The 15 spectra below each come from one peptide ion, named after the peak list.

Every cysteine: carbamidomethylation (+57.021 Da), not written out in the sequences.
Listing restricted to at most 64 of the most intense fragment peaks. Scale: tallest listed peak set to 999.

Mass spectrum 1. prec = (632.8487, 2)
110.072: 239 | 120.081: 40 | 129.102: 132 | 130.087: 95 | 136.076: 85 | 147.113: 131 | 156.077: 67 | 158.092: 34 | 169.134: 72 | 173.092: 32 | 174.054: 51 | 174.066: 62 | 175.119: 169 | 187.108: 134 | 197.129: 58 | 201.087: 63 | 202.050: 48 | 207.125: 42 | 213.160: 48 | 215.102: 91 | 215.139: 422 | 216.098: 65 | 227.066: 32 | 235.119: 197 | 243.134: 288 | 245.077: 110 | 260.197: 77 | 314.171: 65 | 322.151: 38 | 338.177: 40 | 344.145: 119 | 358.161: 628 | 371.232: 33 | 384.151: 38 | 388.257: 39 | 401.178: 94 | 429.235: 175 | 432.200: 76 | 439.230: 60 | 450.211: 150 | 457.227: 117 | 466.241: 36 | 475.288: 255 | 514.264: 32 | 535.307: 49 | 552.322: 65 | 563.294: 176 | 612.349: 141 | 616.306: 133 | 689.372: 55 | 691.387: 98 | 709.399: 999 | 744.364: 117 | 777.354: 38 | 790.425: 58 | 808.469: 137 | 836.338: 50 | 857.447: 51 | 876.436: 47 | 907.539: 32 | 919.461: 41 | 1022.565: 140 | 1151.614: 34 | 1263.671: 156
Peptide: LEDVVPHSQIK
Confidence in the match: 0.99
Molecular formula: C56H93N15O18 | Error: +0.4 ppm | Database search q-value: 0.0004
Fragment matches: 147.113 is y1, 260.197 is y2, 388.257 is y3, 475.288 is y4, 612.349 is y5, 709.399 is y6, 808.469 is y7, 907.539 is y8, 1022.565 is y9, 1151.614 is y10, 243.134 is b2, 358.161 is b3, 457.227 is b4, 439.230 is b8^2+, 129.102 is y1-18, 130.087 is y1-17, 371.232 is y3-17, 691.387 is y6-18, 215.139 is a2, 429.235 is a4, 169.134 is internal-VP-28, 187.108 is internal-DV-28, 197.129 is internal-VP, 207.125 is internal-PH-28, 215.102 is internal-DV, 216.098 is internal-SQ, 227.066 is internal-ED-18, 235.119 is internal-PH, 245.077 is internal-ED, 314.171 is internal-DVV, 322.151 is internal-PHS, 344.145 is internal-EDV, 450.211 is internal-PHSQ, 466.241 is internal-HSQI, 563.294 is internal-PHSQI, 110.072 is H immonium

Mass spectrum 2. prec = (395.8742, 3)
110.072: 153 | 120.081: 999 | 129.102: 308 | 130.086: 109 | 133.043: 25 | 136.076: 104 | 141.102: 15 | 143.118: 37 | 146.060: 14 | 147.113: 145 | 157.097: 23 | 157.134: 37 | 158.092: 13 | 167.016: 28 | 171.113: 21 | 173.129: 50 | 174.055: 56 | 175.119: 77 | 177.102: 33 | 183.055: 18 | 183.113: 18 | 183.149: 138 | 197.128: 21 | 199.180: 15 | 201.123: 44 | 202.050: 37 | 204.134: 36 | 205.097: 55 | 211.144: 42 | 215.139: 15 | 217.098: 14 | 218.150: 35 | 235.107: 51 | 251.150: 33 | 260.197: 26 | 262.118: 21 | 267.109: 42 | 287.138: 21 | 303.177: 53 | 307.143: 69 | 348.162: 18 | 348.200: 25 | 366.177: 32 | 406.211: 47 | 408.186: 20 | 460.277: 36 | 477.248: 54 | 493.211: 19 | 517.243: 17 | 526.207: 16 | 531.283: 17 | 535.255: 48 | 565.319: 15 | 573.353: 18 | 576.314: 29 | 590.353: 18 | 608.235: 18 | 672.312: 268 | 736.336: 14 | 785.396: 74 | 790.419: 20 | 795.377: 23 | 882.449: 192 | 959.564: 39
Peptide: FGVPLHEVCK
Confidence in the match: 0.99
Molecular formula: C54H84N14O14S | Error: -0.4 ppm | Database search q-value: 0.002
Fragment matches: 147.113 is y1, 307.143 is y2, 406.211 is y3, 535.255 is y4, 672.312 is y5, 785.396 is y6, 882.449 is y7, 205.097 is b2, 129.102 is y1-18, 130.086 is y1-17, 517.243 is y4-18, 177.102 is a2, 157.097 is internal-GV, 183.149 is internal-PL-28, 197.128 is internal-VP, 211.144 is internal-PL, 251.150 is internal-LH, 267.109 is internal-HE, 348.200 is internal-PLH, 366.177 is internal-HEV, 477.248 is internal-PLHE, 526.207 is internal-HEVC, 576.314 is internal-PLHEV, 110.072 is H immonium, 120.081 is F immonium, 133.043 is C(cam) immonium

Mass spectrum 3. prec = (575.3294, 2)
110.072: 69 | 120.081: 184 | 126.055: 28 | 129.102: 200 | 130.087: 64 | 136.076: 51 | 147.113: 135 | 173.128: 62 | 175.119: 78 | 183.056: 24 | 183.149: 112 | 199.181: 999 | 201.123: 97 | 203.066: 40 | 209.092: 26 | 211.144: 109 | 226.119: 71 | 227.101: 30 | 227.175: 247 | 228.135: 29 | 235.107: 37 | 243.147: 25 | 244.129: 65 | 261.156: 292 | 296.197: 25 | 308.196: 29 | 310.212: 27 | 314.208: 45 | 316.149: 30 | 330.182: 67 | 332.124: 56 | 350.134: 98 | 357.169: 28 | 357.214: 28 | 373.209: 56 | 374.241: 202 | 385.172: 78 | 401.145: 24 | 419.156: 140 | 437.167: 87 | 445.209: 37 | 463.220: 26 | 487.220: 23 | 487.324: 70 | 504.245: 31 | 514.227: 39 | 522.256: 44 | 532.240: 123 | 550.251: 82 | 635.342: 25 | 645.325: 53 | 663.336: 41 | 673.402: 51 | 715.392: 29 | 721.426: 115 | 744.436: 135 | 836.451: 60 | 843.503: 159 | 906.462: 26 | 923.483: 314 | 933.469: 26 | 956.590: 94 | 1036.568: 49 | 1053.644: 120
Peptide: LLSDFSLLNK
Confidence in the match: 0.99
Molecular formula: C53H88N12O16 | Error: +0.1 ppm | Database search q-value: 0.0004 | Protein: PRKCA-binding protein (LOC118279219, A0A9R0DVJ3)
Fragment matches: 147.113 is y1, 261.156 is y2, 374.241 is y3, 487.324 is y4, 721.426 is y6, 836.451 is y7, 923.483 is y8, 1036.568 is y9, 227.175 is b2, 314.208 is b3, 663.336 is b6, 129.102 is y1-18, 130.087 is y1-17, 243.147 is y2-18, 244.129 is y2-17, 357.214 is y3-17, 906.462 is y8-17, 296.197 is b3-18, 645.325 is b6-18, 199.181 is a2, 635.342 is a6, 173.128 is internal-LS-28, 201.123 is internal-LS, 203.066 is internal-SD, 228.135 is internal-LN, 235.107 is internal-FS, 316.149 is internal-LSD, 332.124 is internal-SDF-18, 350.134 is internal-SDF, 437.167 is internal-SDFS, 463.220 is internal-LSDF, 120.081 is F immonium

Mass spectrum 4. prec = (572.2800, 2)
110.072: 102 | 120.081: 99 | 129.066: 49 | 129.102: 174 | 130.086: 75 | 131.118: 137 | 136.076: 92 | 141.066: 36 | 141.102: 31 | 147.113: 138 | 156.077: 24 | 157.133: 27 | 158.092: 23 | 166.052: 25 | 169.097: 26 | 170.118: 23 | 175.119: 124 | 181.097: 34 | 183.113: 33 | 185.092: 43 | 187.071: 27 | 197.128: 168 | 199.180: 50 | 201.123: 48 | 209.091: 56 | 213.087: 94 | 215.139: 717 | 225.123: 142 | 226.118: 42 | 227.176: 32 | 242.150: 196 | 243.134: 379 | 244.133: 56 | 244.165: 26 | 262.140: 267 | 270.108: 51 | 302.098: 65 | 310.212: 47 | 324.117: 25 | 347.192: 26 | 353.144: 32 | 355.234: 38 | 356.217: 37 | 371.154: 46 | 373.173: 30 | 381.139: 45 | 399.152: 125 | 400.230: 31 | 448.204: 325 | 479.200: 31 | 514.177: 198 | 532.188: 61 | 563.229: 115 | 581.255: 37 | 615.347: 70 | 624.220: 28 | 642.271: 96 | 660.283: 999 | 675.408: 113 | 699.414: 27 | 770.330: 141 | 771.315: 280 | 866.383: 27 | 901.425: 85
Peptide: ELLQPDGEDK
Confidence in the match: 0.99
Molecular formula: C48H78N12O20 | Error: -0.1 ppm | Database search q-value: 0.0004
Fragment matches: 147.113 is y1, 262.140 is y2, 448.204 is y4, 563.229 is y5, 660.283 is y6, 901.425 is y8, 243.134 is b2, 356.217 is b3, 129.102 is y1-18, 130.086 is y1-17, 373.173 is y3-18, 642.271 is y6-18, 770.330 is y7-18, 771.315 is y7-17, 225.123 is b2-18, 215.139 is a2, 185.092 is internal-PD-28, 187.071 is internal-GE, 199.180 is internal-LL-28, 213.087 is internal-PD, 226.118 is internal-QP, 227.176 is internal-LL, 242.150 is internal-LQ, 270.108 is internal-PDG, 302.098 is internal-DGE, 355.234 is internal-LLQ, 399.152 is internal-PDGE, 514.177 is internal-PDGED

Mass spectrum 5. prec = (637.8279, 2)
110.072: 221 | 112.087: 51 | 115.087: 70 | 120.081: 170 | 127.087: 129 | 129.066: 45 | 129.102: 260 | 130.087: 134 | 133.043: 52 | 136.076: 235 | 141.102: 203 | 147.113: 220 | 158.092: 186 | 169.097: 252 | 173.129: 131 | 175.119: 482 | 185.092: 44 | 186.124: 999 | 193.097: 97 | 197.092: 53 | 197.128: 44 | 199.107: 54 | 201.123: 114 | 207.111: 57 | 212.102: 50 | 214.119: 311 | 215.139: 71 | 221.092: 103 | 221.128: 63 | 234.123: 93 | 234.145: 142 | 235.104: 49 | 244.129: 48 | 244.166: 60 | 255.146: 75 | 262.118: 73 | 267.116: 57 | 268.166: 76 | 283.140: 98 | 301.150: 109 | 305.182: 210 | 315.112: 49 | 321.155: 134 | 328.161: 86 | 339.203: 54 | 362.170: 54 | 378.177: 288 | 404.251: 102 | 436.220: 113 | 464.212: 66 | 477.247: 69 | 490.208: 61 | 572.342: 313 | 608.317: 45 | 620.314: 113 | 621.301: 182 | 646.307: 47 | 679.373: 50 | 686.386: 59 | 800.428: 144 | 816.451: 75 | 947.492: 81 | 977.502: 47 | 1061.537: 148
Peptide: NVNFNNPAVASK
Confidence in the match: 0.99
Molecular formula: C55H87N17O18 | Error: -0.2 ppm | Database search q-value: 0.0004
Fragment matches: 147.113 is y1, 234.145 is y2, 305.182 is y3, 404.251 is y4, 572.342 is y6, 686.386 is y7, 800.428 is y8, 947.492 is y9, 1061.537 is y10, 214.119 is b2, 328.161 is b3, 129.102 is y1-18, 130.087 is y1-17, 197.092 is b2-17, 186.124 is a2, 268.166 is internal-PAV, 283.140 is internal-NPA, 339.203 is internal-PAVA, 490.208 is internal-NFNN, 120.081 is F immonium

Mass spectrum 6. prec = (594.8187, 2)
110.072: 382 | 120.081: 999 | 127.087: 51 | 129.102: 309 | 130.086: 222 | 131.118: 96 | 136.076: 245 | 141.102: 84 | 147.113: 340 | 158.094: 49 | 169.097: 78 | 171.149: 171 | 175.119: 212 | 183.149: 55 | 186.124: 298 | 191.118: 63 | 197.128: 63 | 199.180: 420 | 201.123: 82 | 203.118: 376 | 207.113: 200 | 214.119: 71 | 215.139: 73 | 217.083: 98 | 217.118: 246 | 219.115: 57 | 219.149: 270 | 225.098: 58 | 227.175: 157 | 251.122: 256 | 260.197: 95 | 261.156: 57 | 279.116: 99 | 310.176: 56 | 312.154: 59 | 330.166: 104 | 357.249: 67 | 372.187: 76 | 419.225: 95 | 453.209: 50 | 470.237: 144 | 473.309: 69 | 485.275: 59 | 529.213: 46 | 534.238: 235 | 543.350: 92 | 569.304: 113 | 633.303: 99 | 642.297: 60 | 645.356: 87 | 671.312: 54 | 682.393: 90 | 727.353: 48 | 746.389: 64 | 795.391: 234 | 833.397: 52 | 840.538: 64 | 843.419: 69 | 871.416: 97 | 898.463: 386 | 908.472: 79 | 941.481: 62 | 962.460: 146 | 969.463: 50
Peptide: ILSEIVPM[Oxidation]DR
Confidence in the match: 0.90
Molecular formula: C51H89N13O17S | Error: +0.7 ppm | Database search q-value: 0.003
Fragment matches: 175.119 is y1, 534.238 is y4, 633.303 is y5, 746.389 is y6, 962.460 is y8, 227.175 is b2, 158.094 is y1-17, 470.237 is y4-64, 569.304 is y5-64, 682.393 is y6-64, 898.463 is y8-64, 199.180 is a2

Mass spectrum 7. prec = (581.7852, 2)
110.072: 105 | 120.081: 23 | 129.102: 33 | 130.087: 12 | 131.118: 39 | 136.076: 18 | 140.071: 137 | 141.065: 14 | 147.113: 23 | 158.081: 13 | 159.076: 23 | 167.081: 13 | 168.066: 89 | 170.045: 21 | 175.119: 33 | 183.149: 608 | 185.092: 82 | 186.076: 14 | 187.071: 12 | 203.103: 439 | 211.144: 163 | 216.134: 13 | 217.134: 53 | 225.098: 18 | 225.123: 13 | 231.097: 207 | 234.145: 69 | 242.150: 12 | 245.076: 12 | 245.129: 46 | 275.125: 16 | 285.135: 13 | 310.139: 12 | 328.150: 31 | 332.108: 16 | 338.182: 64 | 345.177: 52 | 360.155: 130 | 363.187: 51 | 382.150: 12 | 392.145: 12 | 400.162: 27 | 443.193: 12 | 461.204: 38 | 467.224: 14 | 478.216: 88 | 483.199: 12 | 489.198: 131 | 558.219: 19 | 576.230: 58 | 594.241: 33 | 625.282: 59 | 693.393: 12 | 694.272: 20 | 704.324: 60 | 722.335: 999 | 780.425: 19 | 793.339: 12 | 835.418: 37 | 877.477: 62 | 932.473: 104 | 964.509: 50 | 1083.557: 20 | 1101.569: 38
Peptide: TEPIPFDESK
Confidence in the match: 0.99
Molecular formula: C52H79N11O19 | Error: +0.4 ppm | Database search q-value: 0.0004 | Protein: Endoplasmic reticulum resident protein 29 (LOC118275131, A0A2H1WVK2)
Fragment matches: 147.113 is y1, 234.145 is y2, 363.187 is y3, 478.216 is y4, 625.282 is y5, 722.335 is y6, 835.418 is y7, 932.473 is y8, 231.097 is b2, 328.150 is b3, 129.102 is y1-18, 130.087 is y1-17, 216.134 is y2-18, 345.177 is y3-18, 704.324 is y6-18, 310.139 is b3-18, 203.103 is a2, 183.149 is internal-PI-28, 211.144 is internal-PI, 217.134 is internal-PF-28, 245.076 is internal-DE, 245.129 is internal-PF, 332.108 is internal-DES, 360.155 is internal-PFD, 392.145 is internal-FDE, 489.198 is internal-PFDE, 576.230 is internal-PFDES, 120.081 is F immonium

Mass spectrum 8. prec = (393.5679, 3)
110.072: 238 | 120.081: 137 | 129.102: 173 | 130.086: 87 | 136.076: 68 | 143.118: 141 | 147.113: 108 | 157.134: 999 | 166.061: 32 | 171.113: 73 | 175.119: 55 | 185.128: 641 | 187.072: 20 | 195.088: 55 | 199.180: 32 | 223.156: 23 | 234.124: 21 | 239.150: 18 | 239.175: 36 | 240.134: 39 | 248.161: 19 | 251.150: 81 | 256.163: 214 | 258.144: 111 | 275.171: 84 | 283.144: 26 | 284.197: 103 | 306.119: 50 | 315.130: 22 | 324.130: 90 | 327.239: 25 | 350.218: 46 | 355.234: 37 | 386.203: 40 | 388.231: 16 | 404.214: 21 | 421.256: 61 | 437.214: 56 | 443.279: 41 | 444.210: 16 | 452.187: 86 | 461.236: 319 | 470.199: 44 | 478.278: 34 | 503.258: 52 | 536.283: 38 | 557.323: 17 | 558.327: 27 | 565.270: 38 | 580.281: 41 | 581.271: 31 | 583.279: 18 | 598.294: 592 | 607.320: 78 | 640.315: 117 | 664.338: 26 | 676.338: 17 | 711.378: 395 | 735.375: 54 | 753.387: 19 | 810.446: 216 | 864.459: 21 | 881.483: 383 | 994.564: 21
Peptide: LAIAVIHGEQK
Confidence in the match: 0.99
Molecular formula: C53H91N15O15 | Error: -0.0 ppm | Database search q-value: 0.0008
Fragment matches: 147.113 is y1, 275.171 is y2, 404.214 is y3, 461.236 is y4, 598.294 is y5, 711.378 is y6, 810.446 is y7, 881.483 is y8, 994.564 is y9, 185.128 is b2, 129.102 is y1-18, 130.086 is y1-17, 258.144 is y2-17, 386.203 is y3-18, 444.210 is y4-17, 580.281 is y5-18, 581.271 is y5-17, 864.459 is y8-17, 157.134 is a2, 143.118 is internal-AV-28, 171.113 is internal-AV, 187.072 is internal-GE, 195.088 is internal-HG, 223.156 is internal-IH-28, 251.150 is internal-IH, 256.163 is internal-AIA, 284.197 is internal-IAV, 306.119 is internal-HGE-18, 315.130 is internal-GEQ, 324.130 is internal-HGE, 350.218 is internal-VIH, 355.234 is internal-AIAV, 421.256 is internal-AVIH, 437.214 is internal-IHGE, 452.187 is internal-HGEQ, 110.072 is H immonium

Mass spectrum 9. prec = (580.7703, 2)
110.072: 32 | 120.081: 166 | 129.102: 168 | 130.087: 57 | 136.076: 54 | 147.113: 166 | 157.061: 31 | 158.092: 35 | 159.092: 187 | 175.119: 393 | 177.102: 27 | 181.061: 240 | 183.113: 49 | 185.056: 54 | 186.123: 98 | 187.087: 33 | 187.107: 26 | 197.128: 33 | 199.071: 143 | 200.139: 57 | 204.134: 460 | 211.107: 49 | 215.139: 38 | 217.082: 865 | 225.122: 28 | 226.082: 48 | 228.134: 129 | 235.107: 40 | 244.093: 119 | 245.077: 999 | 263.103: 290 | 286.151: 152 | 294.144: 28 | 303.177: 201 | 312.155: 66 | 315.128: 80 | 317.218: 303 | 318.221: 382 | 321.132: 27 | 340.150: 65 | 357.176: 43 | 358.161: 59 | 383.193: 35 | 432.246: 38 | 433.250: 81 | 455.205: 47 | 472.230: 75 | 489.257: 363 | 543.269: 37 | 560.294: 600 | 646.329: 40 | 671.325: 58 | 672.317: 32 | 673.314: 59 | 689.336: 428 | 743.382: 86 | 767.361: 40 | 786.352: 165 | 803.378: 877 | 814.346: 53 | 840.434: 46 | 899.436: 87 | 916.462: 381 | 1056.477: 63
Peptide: DELNEAWQR
Confidence in the match: 0.99
Molecular formula: C49H73N15O18 | Error: +0.2 ppm | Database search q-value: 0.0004
Fragment matches: 175.119 is y1, 303.177 is y2, 489.257 is y3, 560.294 is y4, 689.336 is y5, 803.378 is y6, 916.462 is y7, 245.077 is b2, 358.161 is b3, 158.092 is y1-17, 286.151 is y2-17, 472.230 is y3-17, 543.269 is y4-17, 671.325 is y5-18, 786.352 is y6-17, 899.436 is y7-17, 340.150 is b3-18, 217.082 is a2, 200.139 is internal-LN-28, 226.082 is internal-NE-18, 228.134 is internal-LN, 244.093 is internal-NE, 315.128 is internal-NEA, 357.176 is internal-ELN, 159.092 is W immonium

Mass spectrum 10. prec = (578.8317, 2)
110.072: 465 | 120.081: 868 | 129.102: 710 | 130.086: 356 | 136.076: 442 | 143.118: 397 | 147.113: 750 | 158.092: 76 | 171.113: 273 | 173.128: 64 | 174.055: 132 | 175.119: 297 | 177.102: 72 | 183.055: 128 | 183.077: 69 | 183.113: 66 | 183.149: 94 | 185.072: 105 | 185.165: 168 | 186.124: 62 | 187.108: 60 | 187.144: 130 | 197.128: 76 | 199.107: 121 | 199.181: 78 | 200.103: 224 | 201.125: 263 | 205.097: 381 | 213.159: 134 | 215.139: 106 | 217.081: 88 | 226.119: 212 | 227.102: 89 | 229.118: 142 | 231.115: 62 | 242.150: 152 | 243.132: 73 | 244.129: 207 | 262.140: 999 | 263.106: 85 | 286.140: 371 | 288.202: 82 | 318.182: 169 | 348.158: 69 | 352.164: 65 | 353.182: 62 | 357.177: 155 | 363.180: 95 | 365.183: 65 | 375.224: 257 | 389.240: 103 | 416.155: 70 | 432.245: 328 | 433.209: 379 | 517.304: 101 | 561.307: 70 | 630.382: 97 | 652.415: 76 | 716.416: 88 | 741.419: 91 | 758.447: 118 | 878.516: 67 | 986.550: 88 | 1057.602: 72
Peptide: VADIQLQLEK
Confidence in the match: 0.99
Molecular formula: C51H89N13O17 | Error: -0.9 ppm | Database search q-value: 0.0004
Fragment matches: 147.113 is y1, 389.240 is y3, 517.304 is y4, 630.382 is y5, 758.447 is y6, 986.550 is y8, 171.113 is b2, 286.140 is b3, 129.102 is y1-18, 130.086 is y1-17, 741.419 is y6-17, 143.118 is a2, 357.177 is internal-DIQ

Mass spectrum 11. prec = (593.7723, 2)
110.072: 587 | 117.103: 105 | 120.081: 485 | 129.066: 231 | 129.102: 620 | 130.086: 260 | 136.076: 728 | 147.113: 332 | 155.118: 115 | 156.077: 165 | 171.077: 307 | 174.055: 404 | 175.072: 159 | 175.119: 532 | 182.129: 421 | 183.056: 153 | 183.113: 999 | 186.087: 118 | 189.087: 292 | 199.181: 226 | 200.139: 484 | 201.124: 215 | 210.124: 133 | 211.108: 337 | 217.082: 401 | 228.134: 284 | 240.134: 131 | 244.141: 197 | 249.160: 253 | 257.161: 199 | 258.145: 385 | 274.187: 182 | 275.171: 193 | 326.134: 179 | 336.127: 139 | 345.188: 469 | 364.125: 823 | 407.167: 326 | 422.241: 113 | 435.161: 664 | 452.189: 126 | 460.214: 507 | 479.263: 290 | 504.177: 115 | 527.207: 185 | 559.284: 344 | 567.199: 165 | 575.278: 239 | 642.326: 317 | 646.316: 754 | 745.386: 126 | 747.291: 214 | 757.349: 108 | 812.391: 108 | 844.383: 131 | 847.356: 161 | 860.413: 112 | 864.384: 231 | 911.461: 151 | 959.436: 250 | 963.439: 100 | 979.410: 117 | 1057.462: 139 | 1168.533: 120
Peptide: QVDSDYGFQK
Confidence in the match: 0.99
Molecular formula: C52H75N13O19 | Error: -0.1 ppm | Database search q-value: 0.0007
Fragment matches: 147.113 is y1, 275.171 is y2, 422.241 is y3, 479.263 is y4, 642.326 is y5, 757.349 is y6, 844.383 is y7, 228.134 is b2, 129.102 is y1-18, 130.086 is y1-17, 257.161 is y2-18, 258.145 is y2-17, 210.124 is b2-18, 211.108 is b2-17, 326.134 is b3-17, 527.207 is b5-18, 747.291 is b7-18, 200.139 is a2, 120.081 is F immonium, 136.076 is Y immonium

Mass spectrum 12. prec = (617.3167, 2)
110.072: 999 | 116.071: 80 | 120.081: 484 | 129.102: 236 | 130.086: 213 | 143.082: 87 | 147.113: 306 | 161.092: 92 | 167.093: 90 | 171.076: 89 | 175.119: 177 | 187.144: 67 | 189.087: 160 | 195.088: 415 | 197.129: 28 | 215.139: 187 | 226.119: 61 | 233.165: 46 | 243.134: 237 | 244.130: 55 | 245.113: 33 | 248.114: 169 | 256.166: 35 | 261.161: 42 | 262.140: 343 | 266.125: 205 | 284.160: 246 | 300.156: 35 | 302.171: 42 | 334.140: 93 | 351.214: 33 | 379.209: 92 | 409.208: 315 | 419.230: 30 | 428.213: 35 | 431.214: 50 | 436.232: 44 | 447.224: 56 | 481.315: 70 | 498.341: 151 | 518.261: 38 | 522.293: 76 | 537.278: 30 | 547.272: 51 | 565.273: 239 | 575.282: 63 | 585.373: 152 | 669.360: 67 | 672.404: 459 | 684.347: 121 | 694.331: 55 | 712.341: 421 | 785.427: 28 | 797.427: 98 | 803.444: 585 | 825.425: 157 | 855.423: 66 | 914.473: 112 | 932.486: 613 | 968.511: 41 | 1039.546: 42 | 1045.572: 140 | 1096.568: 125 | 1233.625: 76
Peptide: HGALGEFIFDK
Confidence in the match: 0.99
Molecular formula: C58H84N14O16 | Error: -0.1 ppm | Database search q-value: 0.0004
Fragment matches: 147.113 is y1, 262.140 is y2, 409.208 is y3, 522.293 is y4, 669.360 is y5, 855.423 is y7, 428.213 is y7^2+, 968.511 is y8, 1039.546 is y9, 1096.568 is y10, 195.088 is b2, 266.125 is b3, 379.209 is b4, 436.232 is b5, 565.273 is b6, 712.341 is b7, 825.425 is b8, 129.102 is y1-18, 130.086 is y1-17, 244.130 is y2-18, 245.113 is y2-17, 248.114 is b3-18, 694.331 is b7-18, 167.093 is a2, 351.214 is a4, 537.278 is a6, 684.347 is a7, 797.427 is a8, 1233.625 is p, 233.165 is internal-FI-28, 261.161 is internal-FI, 300.156 is internal-LGE, 334.140 is internal-GEF, 447.224 is internal-LGEF, 110.072 is H immonium, 120.081 is F immonium

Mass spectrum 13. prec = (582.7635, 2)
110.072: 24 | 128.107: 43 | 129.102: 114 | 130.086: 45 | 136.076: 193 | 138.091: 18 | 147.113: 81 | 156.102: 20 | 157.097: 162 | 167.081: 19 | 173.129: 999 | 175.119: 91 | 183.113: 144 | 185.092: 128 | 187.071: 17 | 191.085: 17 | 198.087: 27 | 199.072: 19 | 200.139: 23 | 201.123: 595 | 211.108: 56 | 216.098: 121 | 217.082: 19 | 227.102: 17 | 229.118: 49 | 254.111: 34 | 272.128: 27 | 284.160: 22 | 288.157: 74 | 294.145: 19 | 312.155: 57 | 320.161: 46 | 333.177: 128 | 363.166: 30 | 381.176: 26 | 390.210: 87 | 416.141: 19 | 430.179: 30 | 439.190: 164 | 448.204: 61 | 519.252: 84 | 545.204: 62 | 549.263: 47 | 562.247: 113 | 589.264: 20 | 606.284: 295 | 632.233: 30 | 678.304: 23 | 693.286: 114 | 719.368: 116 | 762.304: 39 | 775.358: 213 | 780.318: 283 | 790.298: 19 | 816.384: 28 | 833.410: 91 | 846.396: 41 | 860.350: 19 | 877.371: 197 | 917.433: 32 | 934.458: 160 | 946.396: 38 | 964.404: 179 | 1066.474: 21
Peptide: SISPSMNDGEK
Confidence in the match: 0.99
Molecular formula: C46H77N13O20S | Error: -0.3 ppm | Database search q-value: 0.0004
Fragment matches: 147.113 is y1, 333.177 is y3, 448.204 is y4, 562.247 is y5, 693.286 is y6, 780.318 is y7, 877.371 is y8, 439.190 is y8^2+, 964.404 is y9, 201.123 is b2, 288.157 is b3, 129.102 is y1-18, 130.086 is y1-17, 762.304 is y7-18, 860.350 is y8-17, 946.396 is y9-18, 183.113 is b2-18, 173.129 is a2, 157.097 is internal-SP-28, 167.081 is internal-SP-18, 185.092 is internal-SP, 187.071 is internal-GE, 416.141 is internal-NDGE, 545.204 is internal-PSMND

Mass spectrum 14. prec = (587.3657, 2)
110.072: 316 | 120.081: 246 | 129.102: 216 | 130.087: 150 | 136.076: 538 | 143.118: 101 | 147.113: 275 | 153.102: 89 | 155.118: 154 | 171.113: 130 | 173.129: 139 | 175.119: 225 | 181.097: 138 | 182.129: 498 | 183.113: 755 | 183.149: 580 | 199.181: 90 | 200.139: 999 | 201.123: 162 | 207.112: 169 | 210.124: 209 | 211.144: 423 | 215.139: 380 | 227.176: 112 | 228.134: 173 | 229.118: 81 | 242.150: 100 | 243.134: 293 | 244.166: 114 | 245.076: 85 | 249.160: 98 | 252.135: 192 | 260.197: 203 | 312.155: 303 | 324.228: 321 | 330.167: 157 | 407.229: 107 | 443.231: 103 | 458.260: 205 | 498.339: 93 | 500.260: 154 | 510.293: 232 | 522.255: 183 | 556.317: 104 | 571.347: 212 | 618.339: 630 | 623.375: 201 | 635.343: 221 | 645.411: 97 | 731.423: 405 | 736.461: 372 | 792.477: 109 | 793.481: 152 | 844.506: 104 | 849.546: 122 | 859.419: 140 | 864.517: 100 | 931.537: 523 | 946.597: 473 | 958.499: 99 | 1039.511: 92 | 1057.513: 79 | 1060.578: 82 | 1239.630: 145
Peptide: QVPIIISYLK
Confidence in the match: 0.99
Molecular formula: C57H96N12O14 | Error: -0.0 ppm | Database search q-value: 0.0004
Fragment matches: 147.113 is y1, 260.197 is y2, 510.293 is y4, 623.375 is y5, 736.461 is y6, 849.546 is y7, 946.597 is y8, 228.134 is b2, 129.102 is y1-18, 130.087 is y1-17, 210.124 is b2-18, 200.139 is a2, 324.228 is internal-PII, 136.076 is Y immonium

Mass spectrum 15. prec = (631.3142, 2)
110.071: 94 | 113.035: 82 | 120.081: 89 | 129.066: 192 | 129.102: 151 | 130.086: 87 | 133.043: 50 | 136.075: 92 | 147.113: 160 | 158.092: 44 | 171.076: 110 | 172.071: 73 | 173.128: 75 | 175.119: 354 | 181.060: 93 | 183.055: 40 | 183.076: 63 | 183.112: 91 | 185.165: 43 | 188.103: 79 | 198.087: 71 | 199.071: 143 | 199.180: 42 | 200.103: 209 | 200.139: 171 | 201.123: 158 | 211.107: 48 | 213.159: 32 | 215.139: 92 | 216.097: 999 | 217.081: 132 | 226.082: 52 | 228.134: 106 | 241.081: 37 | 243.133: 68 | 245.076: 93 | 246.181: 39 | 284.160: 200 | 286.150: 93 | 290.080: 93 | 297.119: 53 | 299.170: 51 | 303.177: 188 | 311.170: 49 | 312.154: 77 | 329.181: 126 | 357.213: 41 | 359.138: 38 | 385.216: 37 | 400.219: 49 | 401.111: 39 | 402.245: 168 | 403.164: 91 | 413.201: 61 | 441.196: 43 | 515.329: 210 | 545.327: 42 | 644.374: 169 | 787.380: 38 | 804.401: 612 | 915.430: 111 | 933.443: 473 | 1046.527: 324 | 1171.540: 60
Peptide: TNLECELVQR
Confidence in the match: 0.99
Molecular formula: C51H88N16O19S | Error: +0.5 ppm | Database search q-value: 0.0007
Fragment matches: 175.119 is y1, 303.177 is y2, 402.245 is y3, 515.329 is y4, 644.374 is y5, 804.401 is y6, 933.443 is y7, 1046.527 is y8, 216.097 is b2, 329.181 is b3, 158.092 is y1-17, 286.150 is y2-17, 385.216 is y3-17, 787.380 is y6-17, 915.430 is y7-18, 198.087 is b2-18, 199.071 is b2-17, 311.170 is b3-18, 312.154 is b3-17, 441.196 is b4-17, 188.103 is a2, 185.165 is internal-LV-28, 200.139 is internal-NL-28, 213.159 is internal-LV, 215.139 is internal-LE-28, 228.134 is internal-NL, 243.133 is internal-LE, 290.080 is internal-EC, 403.164 is internal-LEC, 133.043 is C(cam) immonium

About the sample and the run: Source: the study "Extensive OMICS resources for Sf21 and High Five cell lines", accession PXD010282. Species in the dataset: Spodoptera frugiperda and Trichoplusia ni. Protease for the digest: trypsin. The peak lists were processed by MaxQuant, which moves fragments of known charge to their 1+ m/z.